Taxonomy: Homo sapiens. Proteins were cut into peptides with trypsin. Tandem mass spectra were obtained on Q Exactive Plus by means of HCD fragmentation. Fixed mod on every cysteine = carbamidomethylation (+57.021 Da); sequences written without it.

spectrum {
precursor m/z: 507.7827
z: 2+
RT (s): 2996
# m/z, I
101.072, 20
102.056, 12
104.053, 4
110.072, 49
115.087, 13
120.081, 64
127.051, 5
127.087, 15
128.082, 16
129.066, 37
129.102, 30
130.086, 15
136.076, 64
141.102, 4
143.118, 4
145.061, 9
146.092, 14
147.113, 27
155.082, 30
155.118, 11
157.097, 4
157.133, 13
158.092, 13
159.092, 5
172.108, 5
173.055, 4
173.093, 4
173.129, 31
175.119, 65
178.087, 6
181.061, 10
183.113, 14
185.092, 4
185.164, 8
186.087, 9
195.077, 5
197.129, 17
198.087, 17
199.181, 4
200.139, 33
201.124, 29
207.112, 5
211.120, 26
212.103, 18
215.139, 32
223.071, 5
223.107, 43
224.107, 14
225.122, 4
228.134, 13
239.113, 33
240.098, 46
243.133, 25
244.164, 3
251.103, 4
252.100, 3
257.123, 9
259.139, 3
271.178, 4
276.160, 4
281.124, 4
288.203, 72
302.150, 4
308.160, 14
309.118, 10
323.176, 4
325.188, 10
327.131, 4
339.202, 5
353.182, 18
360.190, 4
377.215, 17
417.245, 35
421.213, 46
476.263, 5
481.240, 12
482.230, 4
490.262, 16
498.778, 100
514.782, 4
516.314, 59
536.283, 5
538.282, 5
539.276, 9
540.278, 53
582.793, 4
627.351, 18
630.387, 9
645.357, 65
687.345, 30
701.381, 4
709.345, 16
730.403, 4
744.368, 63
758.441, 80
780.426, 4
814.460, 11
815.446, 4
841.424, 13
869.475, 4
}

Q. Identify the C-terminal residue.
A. Arginine, written R.

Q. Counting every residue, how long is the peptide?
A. The peptide is 8 residues long.

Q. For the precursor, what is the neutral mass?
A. M = (m/z − 1.00728) × 2 = 1013.551 Da.

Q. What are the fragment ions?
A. 175.12 y1 | 288.20 y2 | 417.25 y3 | 516.31 y4 | 645.36 y5 | 758.44 y6 | 257.12 b2 | 158.09 y1-NH3 | 271.18 y2-NH3 | 627.35 y5-H2O | 869.48 y7-NH3 | 239.11 b2-H2O | 240.10 b2-NH3 | 353.18 b3-NH3 | 481.24 b4-H2O | 709.35 b6-H2O | 101.07 a1 | 498.78 prec-H2O++ | 102.06 Imm-E

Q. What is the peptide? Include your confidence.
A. QQLEVELR 0.99

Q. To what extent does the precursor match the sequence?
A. Theory gives m/z 507.7826; the error is then +0.3 ppm.

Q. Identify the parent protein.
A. Desmoplakin (DSP, P15924), residues 1445 to 1452.

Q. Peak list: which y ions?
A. y1, y2, y3, y4, y5 and y6.